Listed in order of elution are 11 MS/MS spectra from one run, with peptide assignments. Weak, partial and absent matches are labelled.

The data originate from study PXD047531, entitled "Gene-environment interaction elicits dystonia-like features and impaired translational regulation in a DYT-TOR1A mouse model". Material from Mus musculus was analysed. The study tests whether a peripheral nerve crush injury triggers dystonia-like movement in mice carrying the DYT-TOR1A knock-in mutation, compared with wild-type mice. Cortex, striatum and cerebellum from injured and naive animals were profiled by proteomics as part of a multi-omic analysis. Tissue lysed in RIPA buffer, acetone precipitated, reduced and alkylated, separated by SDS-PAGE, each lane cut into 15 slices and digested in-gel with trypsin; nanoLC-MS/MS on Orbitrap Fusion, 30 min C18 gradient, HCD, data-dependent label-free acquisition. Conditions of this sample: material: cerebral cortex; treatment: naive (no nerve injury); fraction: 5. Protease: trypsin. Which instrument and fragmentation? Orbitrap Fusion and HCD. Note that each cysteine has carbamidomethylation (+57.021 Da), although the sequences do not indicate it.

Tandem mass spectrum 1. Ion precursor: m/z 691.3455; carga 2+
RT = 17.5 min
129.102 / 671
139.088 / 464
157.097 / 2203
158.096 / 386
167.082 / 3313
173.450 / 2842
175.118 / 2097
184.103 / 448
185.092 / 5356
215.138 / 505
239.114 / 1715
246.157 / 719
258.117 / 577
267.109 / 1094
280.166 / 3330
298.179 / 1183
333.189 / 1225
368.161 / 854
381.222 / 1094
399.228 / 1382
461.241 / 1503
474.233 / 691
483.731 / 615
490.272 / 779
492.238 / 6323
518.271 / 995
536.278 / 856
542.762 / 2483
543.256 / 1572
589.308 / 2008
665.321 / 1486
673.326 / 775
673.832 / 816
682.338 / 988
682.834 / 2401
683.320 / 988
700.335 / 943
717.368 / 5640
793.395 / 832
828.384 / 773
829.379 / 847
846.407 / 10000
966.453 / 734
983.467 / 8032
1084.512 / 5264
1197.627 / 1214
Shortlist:
#1 [Delta:H(2)C(2)]-ASLTHEQQQSAR - 0.90
Mods: an acetaldehyde adduct on the N-terminus
Precursor mass error: +1.3 ppm
Backbone bonds with an ion: 10 of 11
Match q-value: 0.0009
Fragment assignments: a2 (157.097); b2-H2O (167.082); y1 (175.118); b2 (185.092); internal LT (215.138); internal TH (239.114); y2 (246.157); internal HE (267.109); b3-H2O (280.166); b3 (298.179); y3 (333.189); b4 (399.228); y4 (461.241); y8-NH3++ (483.731); y8++ (492.238); b5-H2O (518.271); b5 (536.278); y9++ (542.762); y5 (589.308); b6 (665.321); precursor-H2O++ (682.338); precursor-NH3++ (682.834); y6-NH3 (700.335); y6 (717.368); b7 (793.395); y7-H2O (828.384); y7-NH3 (829.379); y7 (846.407); y8-NH3 (966.453); y8 (983.467); y9 (1084.512)

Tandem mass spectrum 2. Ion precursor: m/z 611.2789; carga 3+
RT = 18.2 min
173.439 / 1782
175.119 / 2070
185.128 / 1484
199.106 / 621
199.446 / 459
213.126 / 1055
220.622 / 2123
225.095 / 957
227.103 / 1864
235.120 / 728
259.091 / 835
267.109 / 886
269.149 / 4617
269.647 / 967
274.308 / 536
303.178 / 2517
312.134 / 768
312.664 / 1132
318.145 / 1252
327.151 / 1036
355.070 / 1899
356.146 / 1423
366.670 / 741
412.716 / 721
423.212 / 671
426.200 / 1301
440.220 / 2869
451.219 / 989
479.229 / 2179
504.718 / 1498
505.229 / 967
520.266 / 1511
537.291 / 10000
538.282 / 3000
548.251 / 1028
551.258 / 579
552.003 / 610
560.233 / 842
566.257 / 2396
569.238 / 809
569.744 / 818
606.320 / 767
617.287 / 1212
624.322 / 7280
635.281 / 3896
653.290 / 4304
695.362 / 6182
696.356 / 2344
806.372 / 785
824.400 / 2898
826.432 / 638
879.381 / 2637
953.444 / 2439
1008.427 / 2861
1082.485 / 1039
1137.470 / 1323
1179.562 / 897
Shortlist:
#1 [Delta:H(2)C(2)]-VSEHSSPEEEASPHQR - 0.90
Mods: an acetaldehyde adduct on the N-terminus
Precursor mass error: +0.9 ppm
Backbone bonds with an ion: 13 of 15
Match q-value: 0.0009
Fragment assignments: y1 (175.119); a2 (185.128); internal PE-CO (199.106); b2 (213.126); y3++ (220.622); internal PE (227.103); internal PH (235.120); internal EE (259.091); internal EH (267.109); y4++ (269.149); y2 (303.178); y5++ (312.664); b6-H2O++ (318.145); b6++ (327.151); internal PEE (356.146); b7-H2O++ (366.670); y3-NH3 (423.212); b4 (479.229); b9++ (504.718); y4-NH3 (520.266); y4 (537.291); b5-H2O (548.251); b10-H2O++ (560.233); b5 (566.257); b10++ (569.238); b10++ M+1 (569.744); y5 (624.322); b6-H2O (635.281); b6 (653.290); y6 (695.362); y7 (824.400); b8 (879.381); y8 (953.444); b9 (1008.427); y9 (1082.485); b10 (1137.470)

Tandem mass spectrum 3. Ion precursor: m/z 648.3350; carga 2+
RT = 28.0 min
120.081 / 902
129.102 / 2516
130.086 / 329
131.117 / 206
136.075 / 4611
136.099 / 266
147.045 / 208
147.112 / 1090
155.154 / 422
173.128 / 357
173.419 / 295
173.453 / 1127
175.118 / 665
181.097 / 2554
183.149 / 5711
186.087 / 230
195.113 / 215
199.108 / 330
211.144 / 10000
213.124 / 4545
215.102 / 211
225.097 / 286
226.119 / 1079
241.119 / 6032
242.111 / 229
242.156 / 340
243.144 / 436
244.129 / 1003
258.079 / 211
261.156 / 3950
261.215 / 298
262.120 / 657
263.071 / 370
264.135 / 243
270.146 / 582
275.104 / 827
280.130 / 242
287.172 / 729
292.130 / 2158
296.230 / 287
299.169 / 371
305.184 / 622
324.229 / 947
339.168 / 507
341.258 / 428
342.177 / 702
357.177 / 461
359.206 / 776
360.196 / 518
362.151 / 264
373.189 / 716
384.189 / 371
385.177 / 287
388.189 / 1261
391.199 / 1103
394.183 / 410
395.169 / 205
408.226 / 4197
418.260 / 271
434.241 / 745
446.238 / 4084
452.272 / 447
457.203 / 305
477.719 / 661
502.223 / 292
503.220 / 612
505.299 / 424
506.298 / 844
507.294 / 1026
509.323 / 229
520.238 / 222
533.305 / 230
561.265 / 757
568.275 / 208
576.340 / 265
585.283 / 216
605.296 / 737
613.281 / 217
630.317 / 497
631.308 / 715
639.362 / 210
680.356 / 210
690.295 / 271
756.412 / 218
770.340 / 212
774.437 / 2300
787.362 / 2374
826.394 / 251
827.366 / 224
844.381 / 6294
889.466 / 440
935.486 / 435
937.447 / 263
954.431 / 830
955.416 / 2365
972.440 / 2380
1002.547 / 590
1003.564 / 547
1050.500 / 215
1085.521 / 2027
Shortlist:
#1 [Delta:H(2)C(2)]-LAIQGPEDSPSR - 0.85
Mods: an acetaldehyde adduct on the N-terminus
Precursor mass error: +2.9 ppm
Backbone bonds with an ion: 9 of 11
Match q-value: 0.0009
Fragment assignments: y1 (175.118); a2 (183.149); b2 (211.144); a3 (296.230); b3 (324.229); y3-NH3 (342.177); y3 (359.206); y7-H2O++ (385.177); y7++ (394.183); y4 (446.238); y9-H2O++ (477.719); y5 (561.265); y6 (690.295); y7-NH3 (770.340); y7 (787.362); y8-NH3 (827.366); y8 (844.381); y9-H2O (954.431); y9-NH3 (955.416); y9 (972.440); y10 (1085.521)

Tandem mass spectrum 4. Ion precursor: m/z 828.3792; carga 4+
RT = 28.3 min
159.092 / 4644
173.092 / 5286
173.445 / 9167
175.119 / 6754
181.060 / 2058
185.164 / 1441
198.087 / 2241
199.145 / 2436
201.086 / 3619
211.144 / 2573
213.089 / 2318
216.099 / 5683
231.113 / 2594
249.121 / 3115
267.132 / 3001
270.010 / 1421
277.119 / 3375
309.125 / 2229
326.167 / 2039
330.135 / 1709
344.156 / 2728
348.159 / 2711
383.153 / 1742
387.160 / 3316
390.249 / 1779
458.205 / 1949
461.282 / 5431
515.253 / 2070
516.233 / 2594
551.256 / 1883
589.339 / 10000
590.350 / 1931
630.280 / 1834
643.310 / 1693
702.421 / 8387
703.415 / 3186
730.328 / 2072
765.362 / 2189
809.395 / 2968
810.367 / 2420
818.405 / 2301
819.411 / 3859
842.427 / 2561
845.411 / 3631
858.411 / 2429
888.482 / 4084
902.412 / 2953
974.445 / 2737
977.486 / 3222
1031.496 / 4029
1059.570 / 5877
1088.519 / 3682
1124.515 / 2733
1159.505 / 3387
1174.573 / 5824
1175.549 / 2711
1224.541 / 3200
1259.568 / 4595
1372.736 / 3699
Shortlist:
#1 ATSQQFEAEAADEKDAAENEDGNWLQASKR picked at isotope +1 - 0.90
Mods: none
Backbone bonds with an ion: 13 of 29
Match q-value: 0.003
Fragment assignments: imm. W (159.092); b2 (173.092); y1 (175.119); internal SQQ (344.156); y3 (390.249); y4 (461.282); b5 (516.233); y5 (589.339); y11-H2O++ (643.310); y6 (702.421); y13-NH3++ (765.362); y14++ (809.395); y29++++ (810.367); y16++ (902.412); y9 (1059.570); y19++ (1088.519); y23++ (1259.568)

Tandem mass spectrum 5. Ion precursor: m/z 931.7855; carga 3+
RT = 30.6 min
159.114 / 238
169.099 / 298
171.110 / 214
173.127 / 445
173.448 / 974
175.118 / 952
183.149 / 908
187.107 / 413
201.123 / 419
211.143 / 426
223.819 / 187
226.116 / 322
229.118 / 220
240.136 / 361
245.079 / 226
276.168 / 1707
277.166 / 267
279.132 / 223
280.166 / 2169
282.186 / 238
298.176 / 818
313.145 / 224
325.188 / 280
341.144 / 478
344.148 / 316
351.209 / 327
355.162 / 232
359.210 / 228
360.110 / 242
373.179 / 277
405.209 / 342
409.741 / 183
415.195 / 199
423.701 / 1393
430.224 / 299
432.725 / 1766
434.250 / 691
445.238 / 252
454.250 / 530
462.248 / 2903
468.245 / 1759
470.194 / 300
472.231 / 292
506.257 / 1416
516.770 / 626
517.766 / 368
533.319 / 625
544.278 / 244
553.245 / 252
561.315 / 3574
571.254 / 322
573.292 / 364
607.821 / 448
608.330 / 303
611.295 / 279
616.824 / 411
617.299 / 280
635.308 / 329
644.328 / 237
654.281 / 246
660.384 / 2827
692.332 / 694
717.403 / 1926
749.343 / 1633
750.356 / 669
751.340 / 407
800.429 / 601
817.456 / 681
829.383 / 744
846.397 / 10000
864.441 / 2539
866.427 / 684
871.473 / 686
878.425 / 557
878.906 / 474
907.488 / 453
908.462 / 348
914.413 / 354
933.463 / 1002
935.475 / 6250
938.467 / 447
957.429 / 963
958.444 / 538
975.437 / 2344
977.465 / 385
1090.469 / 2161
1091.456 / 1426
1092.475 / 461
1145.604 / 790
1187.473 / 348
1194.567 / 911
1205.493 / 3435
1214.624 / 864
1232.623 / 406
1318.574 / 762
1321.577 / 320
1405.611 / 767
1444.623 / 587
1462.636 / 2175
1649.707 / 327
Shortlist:
#1 [Delta:H(2)C(2)]-LGQHVVGM[Oxidation]APLSVGSLDDEPGGETETR - 0.90
Mods: an acetaldehyde adduct on the N-terminus and oxidation on M8
Precursor mass error: +2.1 ppm
Backbone bonds with an ion: 24 of 26
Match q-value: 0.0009
Fragment assignments: internal SV-CO (159.114); internal AP (169.099); internal LS-CO (173.127); y1 (175.118); internal PL-CO (183.149); internal SV (187.107); internal LS (201.123); internal PL (211.143); internal LD (229.118); internal DE (245.079); y2 (276.168); internal PLS-H2O (280.166); internal PLS (298.176); b3 (325.188); internal EPGG (341.144); internal LDD (344.148); b7++ (359.210); y3 (405.209); y8-NH3++ (415.195); y8++ (423.701); b8++ (432.725); a4 (434.250); b4 (462.248); b9++ (468.245); y4 (506.257); b10++ (516.770); a5 (533.319); b5 (561.315); b12-H2O++ (607.821); b12++ (616.824); y5-H2O (617.299); y5 (635.308); b6 (660.384); y6 (692.332); b7 (717.403); y7 (749.343); y8 (846.397); b8 (864.441); a9 (907.488); b9 (935.475); y9-H2O (957.429); y9 (975.437); y10 (1090.469); b11 (1145.604); y11-H2O (1187.473); y11 (1205.493); b12-H2O (1214.624); y12 (1318.574); y13 (1405.611); y14-H2O (1444.623); y14 (1462.636)

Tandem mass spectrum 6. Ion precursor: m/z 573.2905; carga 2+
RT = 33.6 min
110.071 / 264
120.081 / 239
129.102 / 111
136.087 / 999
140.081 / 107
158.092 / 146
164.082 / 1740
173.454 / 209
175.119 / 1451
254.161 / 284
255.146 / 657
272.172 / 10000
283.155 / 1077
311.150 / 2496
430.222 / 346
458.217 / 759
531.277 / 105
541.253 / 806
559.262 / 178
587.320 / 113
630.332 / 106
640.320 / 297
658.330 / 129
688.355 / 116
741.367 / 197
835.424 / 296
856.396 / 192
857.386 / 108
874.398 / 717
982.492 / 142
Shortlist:
#1 [Delta:H(2)C(2)]-HFFTVTDPR - 0.90
Mods: an acetaldehyde adduct on the N-terminus
Precursor mass error: -0.1 ppm
Backbone bonds with an ion: 7 of 8
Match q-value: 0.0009
Fragment assignments: imm. H (110.071); imm. F (120.081); a1 (136.087); y1-NH3 (158.092); b1 (164.082); y1 (175.119); y2-H2O (254.161); y2-NH3 (255.146); y2 (272.172); a2 (283.155); b2 (311.150); a3 (430.222); b3 (458.217); b4-H2O (541.253); b4 (559.262); y5 (587.320); a5 (630.332); b5-H2O (640.320); b5 (658.330); y6 (688.355); b6-H2O (741.367); y7 (835.424); b7-H2O (856.396); b7 (874.398); y8 (982.492)

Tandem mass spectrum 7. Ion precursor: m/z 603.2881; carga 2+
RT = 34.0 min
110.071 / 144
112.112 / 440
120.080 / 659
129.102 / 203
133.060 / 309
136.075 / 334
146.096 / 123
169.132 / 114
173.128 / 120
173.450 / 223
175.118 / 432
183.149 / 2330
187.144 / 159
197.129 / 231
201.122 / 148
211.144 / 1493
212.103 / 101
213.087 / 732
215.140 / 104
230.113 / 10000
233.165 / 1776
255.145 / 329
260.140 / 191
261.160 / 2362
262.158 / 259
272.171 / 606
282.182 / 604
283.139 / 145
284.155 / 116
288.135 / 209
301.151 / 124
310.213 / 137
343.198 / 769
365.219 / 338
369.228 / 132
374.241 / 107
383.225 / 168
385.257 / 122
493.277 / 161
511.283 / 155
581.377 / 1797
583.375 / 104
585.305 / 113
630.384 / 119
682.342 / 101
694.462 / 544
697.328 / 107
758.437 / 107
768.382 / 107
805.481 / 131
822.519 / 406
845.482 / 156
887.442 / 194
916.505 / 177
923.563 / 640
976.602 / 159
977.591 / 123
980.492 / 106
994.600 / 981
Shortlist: no peptide assigned

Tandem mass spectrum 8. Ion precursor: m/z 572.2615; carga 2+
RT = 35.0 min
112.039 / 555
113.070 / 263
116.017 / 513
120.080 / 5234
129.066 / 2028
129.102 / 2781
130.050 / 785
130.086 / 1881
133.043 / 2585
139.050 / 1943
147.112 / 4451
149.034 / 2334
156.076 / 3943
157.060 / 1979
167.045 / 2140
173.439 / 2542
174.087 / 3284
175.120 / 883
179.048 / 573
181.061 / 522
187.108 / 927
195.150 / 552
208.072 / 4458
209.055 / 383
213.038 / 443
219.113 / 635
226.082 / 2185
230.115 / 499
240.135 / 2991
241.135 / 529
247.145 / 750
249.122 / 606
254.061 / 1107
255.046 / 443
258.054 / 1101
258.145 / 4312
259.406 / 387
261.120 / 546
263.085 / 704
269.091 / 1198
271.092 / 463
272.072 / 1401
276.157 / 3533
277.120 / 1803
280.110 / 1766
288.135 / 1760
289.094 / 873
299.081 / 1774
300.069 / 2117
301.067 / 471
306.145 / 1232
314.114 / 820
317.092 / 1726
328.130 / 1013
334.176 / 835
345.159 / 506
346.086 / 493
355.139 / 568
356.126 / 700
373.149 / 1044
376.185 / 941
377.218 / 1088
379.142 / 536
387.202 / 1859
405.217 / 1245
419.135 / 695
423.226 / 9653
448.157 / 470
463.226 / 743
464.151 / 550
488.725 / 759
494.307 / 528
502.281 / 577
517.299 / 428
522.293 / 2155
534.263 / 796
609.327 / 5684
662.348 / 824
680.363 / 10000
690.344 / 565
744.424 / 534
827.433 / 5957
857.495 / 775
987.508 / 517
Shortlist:
#1 [Acetyl]-NCFASVFEK - 0.90
Mods: acetylation on the N-terminus
Precursor mass error: +1.6 ppm
Backbone bonds with an ion: 8 of 8
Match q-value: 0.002
Fragment assignments: imm. F (120.080); a1 (129.066); y1-H2O (129.102); y1-NH3 (130.086); imm. C(cam) (133.043); y1 (147.112); b1 (157.060); internal SV (187.108); internal FA (219.113); internal VF (247.145); internal FE-CO (249.122); y2-H2O (258.145); y2 (276.157); internal FE (277.120); internal FAS-H2O (288.135); a2 (289.094); b2-H2O (299.081); b2-NH3 (300.069); internal FAS (306.145); b2 (317.092); internal SVF (334.176); internal VFE (376.185); internal CFA (379.142); y3-H2O (405.217); y3 (423.226); y4 (522.293); y5 (609.327); y6-H2O (662.348); y6 (680.363); y7 (827.433)

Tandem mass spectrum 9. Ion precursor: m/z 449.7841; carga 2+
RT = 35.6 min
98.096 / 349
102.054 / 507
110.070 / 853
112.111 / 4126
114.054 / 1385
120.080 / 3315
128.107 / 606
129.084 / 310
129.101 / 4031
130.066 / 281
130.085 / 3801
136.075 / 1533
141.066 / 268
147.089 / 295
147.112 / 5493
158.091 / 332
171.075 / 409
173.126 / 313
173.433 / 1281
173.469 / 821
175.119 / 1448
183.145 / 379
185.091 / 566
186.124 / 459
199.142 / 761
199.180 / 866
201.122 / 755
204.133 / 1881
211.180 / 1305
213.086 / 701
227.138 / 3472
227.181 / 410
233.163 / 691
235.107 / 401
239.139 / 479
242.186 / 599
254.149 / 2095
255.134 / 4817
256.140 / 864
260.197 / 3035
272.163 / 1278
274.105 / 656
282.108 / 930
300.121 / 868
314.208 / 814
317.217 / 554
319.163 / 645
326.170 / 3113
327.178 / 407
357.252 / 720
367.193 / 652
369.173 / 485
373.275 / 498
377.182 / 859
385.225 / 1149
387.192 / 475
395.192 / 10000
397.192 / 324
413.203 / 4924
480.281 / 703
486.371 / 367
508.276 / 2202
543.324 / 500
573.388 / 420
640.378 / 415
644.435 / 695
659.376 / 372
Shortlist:
#1 [Delta:H(2)C(2)]-LDASLIIK - 0.90
Mods: an acetaldehyde adduct on the N-terminus
Precursor mass error: +0.1 ppm
Backbone bonds with an ion: 6 of 7
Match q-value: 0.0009
Fragment assignments: a1 (112.111); y1-H2O (129.101); y1-NH3 (130.085); y1 (147.112); internal SL (201.122); a2 (227.138); y2-H2O (242.186); b2 (255.134); y2 (260.197); internal DAS (274.105); y6-NH3++ (314.208); b3 (326.170); y3 (373.275); b4-H2O (395.192); b4 (413.203); y4 (486.371); b5-H2O (508.276); y5 (573.388); y6 (644.435)

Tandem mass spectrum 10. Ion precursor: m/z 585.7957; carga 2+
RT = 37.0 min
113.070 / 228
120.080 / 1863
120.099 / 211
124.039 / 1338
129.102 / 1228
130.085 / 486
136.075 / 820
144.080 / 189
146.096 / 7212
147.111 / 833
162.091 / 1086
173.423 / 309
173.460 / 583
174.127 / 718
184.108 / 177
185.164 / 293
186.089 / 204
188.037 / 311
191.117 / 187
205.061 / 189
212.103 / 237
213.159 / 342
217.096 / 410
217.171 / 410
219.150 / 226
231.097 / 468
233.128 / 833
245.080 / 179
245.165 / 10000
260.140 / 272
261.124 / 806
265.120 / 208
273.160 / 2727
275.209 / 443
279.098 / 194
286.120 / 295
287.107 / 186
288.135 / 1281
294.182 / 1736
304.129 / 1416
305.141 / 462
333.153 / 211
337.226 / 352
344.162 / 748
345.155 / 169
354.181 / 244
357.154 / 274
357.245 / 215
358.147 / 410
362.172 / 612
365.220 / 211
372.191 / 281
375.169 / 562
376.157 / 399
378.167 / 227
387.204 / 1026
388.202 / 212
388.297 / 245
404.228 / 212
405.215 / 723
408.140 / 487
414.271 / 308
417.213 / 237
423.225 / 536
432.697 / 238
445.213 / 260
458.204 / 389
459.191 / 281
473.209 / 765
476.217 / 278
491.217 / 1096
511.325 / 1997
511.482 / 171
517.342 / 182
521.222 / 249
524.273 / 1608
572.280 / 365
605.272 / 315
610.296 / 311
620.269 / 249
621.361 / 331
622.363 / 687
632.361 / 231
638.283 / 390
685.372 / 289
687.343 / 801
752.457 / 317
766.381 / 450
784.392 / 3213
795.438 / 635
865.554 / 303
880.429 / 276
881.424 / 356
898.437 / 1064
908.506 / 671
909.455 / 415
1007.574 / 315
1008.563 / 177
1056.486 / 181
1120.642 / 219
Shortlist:
#1 [Delta:H(2)C(2)]-VFNPYTEFK - 0.85
Mods: an acetaldehyde adduct on the N-terminus
Precursor mass error: +1.0 ppm
Backbone bonds with an ion: 7 of 8
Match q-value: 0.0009
Fragment assignments: imm. F (120.080); y1-H2O (129.102); y1-NH3 (130.085); imm. Y (136.075); y1 (147.111); a2 (245.165); b2 (273.160); y2 (294.182); internal PYT-H2O (344.162); internal PYT (362.172); internal NPY (375.169); internal TEF (378.167); b3 (387.204); y3-H2O (405.215); y3 (423.225); internal NPYT (476.217); internal PYTE (491.217); y4 (524.273); internal PYTEF (638.283); y5 (687.343); y6-H2O (766.381); y6 (784.392); y7-H2O (880.429); y7 (898.437)

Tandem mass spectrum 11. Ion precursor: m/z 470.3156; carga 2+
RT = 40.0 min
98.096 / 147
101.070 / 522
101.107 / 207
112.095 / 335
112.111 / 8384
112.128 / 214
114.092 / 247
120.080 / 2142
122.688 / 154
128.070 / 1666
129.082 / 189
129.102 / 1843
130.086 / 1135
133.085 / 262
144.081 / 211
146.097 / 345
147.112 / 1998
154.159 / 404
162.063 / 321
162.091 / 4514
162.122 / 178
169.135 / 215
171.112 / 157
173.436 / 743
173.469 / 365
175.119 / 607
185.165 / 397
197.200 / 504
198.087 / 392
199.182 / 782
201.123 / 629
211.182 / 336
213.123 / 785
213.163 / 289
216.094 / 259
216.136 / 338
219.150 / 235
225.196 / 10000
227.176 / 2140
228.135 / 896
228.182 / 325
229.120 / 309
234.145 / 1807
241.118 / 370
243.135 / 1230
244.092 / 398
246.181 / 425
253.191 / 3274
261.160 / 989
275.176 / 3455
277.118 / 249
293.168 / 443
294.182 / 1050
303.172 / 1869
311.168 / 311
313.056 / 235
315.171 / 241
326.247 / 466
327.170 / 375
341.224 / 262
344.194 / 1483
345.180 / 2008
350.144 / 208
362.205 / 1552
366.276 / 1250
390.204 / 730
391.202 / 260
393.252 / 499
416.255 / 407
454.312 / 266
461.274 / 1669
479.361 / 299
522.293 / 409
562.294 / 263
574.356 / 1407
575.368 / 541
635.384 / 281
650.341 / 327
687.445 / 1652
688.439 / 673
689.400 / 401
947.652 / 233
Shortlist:
#1 [Delta:H(2)C(2)]-LLLLVQSK - 0.90
Mods: an acetaldehyde adduct on the N-terminus
Precursor mass error: +0.2 ppm
Backbone bonds with an ion: 6 of 7
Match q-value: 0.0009
Fragment assignments: imm. Q (101.070); imm. K (101.107); a1 (112.111); y1-H2O (129.102); y1-NH3 (130.086); y1 (147.112); internal LL-CO (199.182); y2-H2O (216.136); a2 (225.196); internal LL (227.176); internal VQ (228.135); y2 (234.145); b2 (253.191); internal LLV (326.247); y3-H2O (344.194); y3-NH3 (345.180); y3 (362.205); b3 (366.276); y4 (461.274); b4 (479.361); y5 (574.356); y6 (687.445)